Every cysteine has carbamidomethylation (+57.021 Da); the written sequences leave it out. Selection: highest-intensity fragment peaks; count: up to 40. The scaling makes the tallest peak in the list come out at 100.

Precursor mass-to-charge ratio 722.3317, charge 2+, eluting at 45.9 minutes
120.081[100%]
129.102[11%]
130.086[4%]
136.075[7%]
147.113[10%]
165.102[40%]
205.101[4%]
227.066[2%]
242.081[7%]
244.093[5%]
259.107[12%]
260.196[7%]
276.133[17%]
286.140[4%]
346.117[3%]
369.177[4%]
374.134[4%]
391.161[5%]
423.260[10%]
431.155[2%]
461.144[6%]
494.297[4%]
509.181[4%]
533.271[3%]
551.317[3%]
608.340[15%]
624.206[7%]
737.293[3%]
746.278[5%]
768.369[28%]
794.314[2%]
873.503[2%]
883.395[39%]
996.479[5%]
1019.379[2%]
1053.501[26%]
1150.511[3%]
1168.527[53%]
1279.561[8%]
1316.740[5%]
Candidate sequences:
  FQDGIDCGGAYIK (confidence 0.99)
Mods: only the fixed ones
Monoisotopic mass: 1442.6500 Da
Precursor mass error: -0.8 ppm
Bond coverage: 11 of 12
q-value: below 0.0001
Protein: SmIrV1 protein (Q04702)
Position in protein: 132-144
Taxon: Schistosoma mansoni
Precursor neutral mass: 1442.649 Da
Residues the ladder does not order: F1-Q2
Peak annotations: 147.113 (y1), 260.196 (y2), 423.260 (y3), 494.297 (y4), 551.317 (y5), 608.340 (y6), 768.369 (y7), 883.395 (y8), 996.479 (y9), 1053.501 (y10), 1168.527 (y11), 276.133 (b2), 391.161 (b3), 129.102 (y1-18), 130.086 (y1-17), 1150.511 (y11-18), 259.107 (b2-17), 374.134 (b3-17), 431.155 (b4-17), 244.093 (int QD), 286.140 (int DGI), 346.117 (int CGGA), 120.081 (Imm-F), 136.075 (Imm-Y)

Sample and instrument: Species sampled: Schistosoma mansoni. Digestion of the proteins employed trypsin. MS used: Q Exactive HF.